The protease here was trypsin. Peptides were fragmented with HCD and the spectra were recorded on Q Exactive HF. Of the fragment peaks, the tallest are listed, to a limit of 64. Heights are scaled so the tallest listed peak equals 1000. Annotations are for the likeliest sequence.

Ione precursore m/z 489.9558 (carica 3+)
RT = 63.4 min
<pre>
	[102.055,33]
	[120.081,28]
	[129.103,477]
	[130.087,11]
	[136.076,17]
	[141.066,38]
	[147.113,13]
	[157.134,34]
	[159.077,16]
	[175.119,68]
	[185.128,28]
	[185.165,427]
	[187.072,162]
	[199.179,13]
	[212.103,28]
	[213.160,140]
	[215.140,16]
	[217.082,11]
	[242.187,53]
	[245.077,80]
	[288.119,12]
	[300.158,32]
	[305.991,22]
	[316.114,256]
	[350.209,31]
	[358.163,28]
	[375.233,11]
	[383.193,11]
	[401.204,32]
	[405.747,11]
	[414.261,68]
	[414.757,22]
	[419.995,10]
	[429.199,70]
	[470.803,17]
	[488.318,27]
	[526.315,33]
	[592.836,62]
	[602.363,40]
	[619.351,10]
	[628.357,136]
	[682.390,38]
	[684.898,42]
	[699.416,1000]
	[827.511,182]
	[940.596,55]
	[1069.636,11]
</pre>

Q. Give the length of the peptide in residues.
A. 13 residues long.

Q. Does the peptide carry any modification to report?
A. No, none to report.

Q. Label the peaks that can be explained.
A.
y1 175.119
y3 375.233
y4 488.318
y5 602.363
y6 699.416
y6++ 350.209
y7 827.511
y7++ 414.261
y8 940.596
y8++ 470.803
y9 1069.636
y10++ 592.836
y11++ 628.357
y12++ 684.898
b2 213.160
y6-NH3 682.390
y7-NH3++ 405.747
y9-H2O++ 526.315
y11-H2O++ 619.351
a2 185.165
internal LA-CO 157.134
internal AD-CO 159.077
internal LA 185.128
internal AD 187.072
internal PN 212.103
internal DE-CO 217.082
internal LK 242.187
internal DE 245.077
internal LAD 300.158
internal ADE 316.114
internal DEL 358.163
internal LADE 429.199
imm(E) 102.055

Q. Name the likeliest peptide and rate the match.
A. VLADELKPNLSLR, 99%

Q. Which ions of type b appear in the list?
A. b2.

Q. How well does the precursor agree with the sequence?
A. Calculated m/z: 489.9558; error: -0.1 ppm.

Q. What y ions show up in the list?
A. y1, y3, y4, y5, y6, y7, y8, y9, y10, y11 and y12.